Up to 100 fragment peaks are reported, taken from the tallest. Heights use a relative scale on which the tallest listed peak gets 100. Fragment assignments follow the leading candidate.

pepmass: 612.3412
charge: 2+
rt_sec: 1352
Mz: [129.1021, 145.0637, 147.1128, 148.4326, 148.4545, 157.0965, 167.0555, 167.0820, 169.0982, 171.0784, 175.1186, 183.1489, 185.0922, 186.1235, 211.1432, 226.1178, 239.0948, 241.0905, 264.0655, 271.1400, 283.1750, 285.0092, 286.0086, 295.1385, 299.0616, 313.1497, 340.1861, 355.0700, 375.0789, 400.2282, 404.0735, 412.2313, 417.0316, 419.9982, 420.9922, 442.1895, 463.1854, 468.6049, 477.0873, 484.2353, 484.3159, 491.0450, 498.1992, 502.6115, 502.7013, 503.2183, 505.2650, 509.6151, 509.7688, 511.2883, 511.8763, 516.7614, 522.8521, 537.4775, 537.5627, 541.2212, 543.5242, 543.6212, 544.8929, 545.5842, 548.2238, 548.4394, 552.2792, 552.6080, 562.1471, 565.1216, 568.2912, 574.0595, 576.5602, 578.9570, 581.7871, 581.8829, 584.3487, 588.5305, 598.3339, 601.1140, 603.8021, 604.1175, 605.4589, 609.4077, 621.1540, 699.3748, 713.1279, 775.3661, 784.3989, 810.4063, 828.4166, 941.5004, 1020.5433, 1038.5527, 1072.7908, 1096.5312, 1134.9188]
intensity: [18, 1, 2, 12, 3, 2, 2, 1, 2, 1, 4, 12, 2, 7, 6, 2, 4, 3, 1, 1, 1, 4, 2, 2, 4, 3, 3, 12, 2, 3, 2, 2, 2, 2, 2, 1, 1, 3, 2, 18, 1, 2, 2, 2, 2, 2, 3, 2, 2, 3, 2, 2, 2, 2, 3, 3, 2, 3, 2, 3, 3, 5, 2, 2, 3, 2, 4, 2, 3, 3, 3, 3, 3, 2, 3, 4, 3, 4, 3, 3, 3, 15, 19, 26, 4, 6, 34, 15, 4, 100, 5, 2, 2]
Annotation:
| m/z | ion |
|---|---|
| 1038.5527 | y9 |
| 828.4166 | y7 |
| 129.1021 | y1-H2O |
| 941.5004 | y8 |
| 699.3748 | y6 |
| 186.1235 | b2 |
| 810.4063 | y7-H2O |
| 1020.5433 | y9-H2O |
| 598.3339 | y5 |
| 340.1861 | internal-PIE |
| 169.0982 | b2-NH3 |
| 412.2313 | y3 |
| 147.1128 | y1 |
| 283.1750 | b3 |
ID: GKPIETSVAH(+57.02)K
Posterior probability: 75%
Alternatives: another sequence or form - 25%

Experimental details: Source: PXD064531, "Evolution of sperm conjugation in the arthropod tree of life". Experimental condition: organism: Cuerna striata; material: spermatostyles (pooled from several males); extract: SDS-PAGE gel slice, in-gel tryptic digest; fraction: gel slice 2. Digestion was done with trypsin. The mass spectrometer used for acquisition was Orbitrap Fusion Lumos.